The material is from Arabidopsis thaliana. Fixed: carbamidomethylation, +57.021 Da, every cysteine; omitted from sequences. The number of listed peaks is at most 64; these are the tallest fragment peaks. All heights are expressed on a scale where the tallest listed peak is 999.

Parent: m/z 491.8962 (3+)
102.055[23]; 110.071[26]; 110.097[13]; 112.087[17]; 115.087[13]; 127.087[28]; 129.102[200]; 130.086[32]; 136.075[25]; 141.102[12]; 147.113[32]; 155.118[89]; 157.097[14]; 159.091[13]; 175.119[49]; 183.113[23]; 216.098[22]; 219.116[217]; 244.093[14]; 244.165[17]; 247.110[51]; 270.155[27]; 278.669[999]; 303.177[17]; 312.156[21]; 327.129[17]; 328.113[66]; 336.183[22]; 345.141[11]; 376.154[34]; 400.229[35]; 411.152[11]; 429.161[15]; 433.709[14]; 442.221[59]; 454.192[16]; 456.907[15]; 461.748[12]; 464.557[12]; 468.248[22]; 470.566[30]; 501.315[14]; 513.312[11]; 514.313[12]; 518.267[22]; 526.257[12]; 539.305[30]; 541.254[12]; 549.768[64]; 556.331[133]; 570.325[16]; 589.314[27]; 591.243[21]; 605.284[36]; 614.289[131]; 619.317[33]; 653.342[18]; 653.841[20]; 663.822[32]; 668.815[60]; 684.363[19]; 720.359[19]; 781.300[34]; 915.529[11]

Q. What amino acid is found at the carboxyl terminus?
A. Arginine, symbol R.

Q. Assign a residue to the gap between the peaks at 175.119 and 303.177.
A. Observed difference: 128.058. Matching residue: glutamine (Q). Residue mass: 128.059.

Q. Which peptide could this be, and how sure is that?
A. M[Oxidation]VENTPDDPRQR [secure]

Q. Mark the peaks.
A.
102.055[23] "Imm-E"; 110.071[26] "?"; 110.097[13] "?"; 112.087[17] "Imm-R-17"; 115.087[13] "?"; 127.087[28] "?"; 129.102[200] "?"; 130.086[32] "?"; 136.075[25] "?"; 141.102[12] "?"; 147.113[32] "?"; 155.118[89] "?"; 157.097[14] "?"; 159.091[13] "?"; 175.119[49] "y1"; 183.113[23] "b2-64"; 216.098[22] "NT internal"; 219.116[217] "a2"; 244.093[14] "EN internal"; 244.165[17] "?"; 247.110[51] "b2"; 270.155[27] "y4-17(2+)"; 278.669[999] "y4(2+)"; 303.177[17] "y2"; 312.156[21] "b3-64"; 327.129[17] "ENT-18 internal"; 328.113[66] "PDD internal"; 336.183[22] "y5(2+)"; 345.141[11] "ENT internal"; 376.154[34] "b3"; 400.229[35] "?"; 411.152[11] "?"; 429.161[15] "TPDD internal"; 433.709[14] "y7-17(2+)"; 442.221[59] "y7(2+)"; 454.192[16] "?"; 456.907[15] "?"; 461.748[12] "?"; 464.557[12] "?"; 468.248[22] "?"; 470.566[30] "parent-64(3+)"; 501.315[14] "?"; 513.312[11] "?"; 514.313[12] "?"; 518.267[22] "?"; 526.257[12] "?"; 539.305[30] "y4-17"; 541.254[12] "y9-17(2+)"; 549.768[64] "y9(2+)"; 556.331[133] "y4"; 570.325[16] "?"; 589.314[27] "?"; 591.243[21] "b5"; 605.284[36] "y10-18(2+)"; 614.289[131] "y10(2+)"; 619.317[33] "?"; 653.342[18] "y5-18"; 653.841[20] "?"; 663.822[32] "y11(2+)"; 668.815[60] "?"; 684.363[19] "?"; 720.359[19] "?"; 781.300[34] "?"; 915.529[11] "?"